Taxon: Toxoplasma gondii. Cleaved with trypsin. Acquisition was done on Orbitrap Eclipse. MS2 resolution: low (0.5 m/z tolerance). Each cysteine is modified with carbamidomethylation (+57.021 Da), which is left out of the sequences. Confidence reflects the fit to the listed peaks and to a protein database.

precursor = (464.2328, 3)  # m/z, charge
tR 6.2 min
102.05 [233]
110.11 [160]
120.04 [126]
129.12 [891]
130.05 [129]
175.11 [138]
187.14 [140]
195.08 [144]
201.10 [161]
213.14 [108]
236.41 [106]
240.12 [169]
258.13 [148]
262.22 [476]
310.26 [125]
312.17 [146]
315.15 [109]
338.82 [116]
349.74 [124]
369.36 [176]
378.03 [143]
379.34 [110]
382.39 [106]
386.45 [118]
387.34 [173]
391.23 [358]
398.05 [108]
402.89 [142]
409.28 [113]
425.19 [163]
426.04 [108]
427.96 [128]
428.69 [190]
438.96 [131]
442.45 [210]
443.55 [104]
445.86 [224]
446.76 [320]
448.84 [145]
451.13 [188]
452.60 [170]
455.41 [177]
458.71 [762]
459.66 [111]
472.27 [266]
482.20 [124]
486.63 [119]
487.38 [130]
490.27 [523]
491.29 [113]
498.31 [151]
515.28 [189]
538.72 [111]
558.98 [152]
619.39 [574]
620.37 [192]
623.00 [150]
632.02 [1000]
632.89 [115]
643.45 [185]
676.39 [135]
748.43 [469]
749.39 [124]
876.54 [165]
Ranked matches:
1. KGEAEKEEVESR (0.99)
Error: +2.1 ppm
Share of listed intensity explained: 41%
Cleavages seen: 9 of 11
Protein: Gpi16 subunit, GPI transamidase component protein (TGRH88_057610, A0A7J6JSP7)
Protein positions: 398-409
Taxon: Toxoplasma gondii
Assignments:
175.11 → y1+
262.22 → y2+
391.23 → y3+
490.27 → y4+
619.39 → y5+
310.26 → y5++
748.43 → y6+
876.54 → y7+
438.96 → y7++
632.02 → y11++
315.15 → b3+
515.28 → b5+
643.45 → b6+
472.27 → y4-H2O+
498.31 → b5-NH3+
442.45 → b8-H2O++
491.29 → y4+ M+1
620.37 → y5+ M+1
749.39 → y6+ M+1